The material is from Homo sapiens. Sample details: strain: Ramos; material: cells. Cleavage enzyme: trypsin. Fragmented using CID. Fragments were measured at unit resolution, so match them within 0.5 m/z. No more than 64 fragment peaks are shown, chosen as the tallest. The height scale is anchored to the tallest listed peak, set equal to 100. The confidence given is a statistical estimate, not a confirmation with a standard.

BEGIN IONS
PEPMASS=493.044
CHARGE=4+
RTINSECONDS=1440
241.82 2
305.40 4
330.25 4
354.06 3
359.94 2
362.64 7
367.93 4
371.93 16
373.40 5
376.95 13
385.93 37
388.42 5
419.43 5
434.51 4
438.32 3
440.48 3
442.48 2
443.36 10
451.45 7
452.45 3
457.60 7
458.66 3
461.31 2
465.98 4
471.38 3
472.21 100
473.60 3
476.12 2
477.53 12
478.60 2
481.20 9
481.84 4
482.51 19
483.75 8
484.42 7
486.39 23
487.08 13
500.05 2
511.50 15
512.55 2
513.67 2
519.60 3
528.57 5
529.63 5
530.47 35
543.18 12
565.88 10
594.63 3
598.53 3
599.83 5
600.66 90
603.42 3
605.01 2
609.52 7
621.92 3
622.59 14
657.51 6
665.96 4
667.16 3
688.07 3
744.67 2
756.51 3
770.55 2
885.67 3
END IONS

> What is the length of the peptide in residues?
Residues: 15.

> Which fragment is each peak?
{"376.95": "b7-H2O++", "385.93": "b7++", "443.36": "b8++", "472.21": "y10+++", "482.51": "y4+", "486.39": "y6++", "543.18": "y7++", "600.66": "y8++", "770.55": "b7+"}

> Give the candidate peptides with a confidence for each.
{"STRPNTLDIGK[TMTpro]PPLR": 0.99}

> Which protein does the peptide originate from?
C-myc promoter-binding protein (DENND4A, Q7Z401), residues 1074 to 1088.